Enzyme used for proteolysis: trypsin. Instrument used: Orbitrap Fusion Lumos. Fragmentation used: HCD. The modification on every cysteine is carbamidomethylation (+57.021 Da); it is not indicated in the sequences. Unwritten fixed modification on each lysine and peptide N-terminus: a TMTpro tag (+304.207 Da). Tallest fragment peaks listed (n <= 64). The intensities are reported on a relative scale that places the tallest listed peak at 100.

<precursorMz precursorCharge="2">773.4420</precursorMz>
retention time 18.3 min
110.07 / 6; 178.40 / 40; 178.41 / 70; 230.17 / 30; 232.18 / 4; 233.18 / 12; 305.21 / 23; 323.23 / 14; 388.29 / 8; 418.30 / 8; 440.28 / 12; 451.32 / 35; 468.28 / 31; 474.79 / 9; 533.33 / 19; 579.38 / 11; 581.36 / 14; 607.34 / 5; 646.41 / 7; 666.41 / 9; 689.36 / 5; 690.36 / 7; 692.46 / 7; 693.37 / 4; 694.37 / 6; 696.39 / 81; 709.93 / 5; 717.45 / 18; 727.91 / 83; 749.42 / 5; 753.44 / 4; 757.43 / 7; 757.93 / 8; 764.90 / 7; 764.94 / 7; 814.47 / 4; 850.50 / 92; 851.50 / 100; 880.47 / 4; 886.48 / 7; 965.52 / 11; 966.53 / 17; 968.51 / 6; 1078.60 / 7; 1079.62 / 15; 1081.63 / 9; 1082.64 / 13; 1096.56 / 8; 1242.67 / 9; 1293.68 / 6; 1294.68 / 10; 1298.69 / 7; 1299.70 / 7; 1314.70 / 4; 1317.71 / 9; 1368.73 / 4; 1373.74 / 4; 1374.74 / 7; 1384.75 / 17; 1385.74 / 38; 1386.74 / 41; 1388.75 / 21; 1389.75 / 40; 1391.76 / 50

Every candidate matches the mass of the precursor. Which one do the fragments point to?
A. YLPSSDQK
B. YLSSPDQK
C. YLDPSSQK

Which one? C, YLDPSSQK. Matched b and y ions by option: 6 for A, 6 for B and 11 for C.

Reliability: 0.99
Peak labels:
| m/z | ion |
|---|---|
| 305.21 | whole tag |
| 440.28 | a1 |
| 451.32 | y1 |
| 468.28 | b1 |
| 579.38 | y2 |
| 581.36 | b2 |
| 666.41 | y3 |
| 696.39 | b3 |
| 753.44 | y4 |
| 850.50 | y5 |
| 851.50 | y5+i |
| 880.47 | b5 |
| 965.52 | y6 |
| 1078.60 | y7 |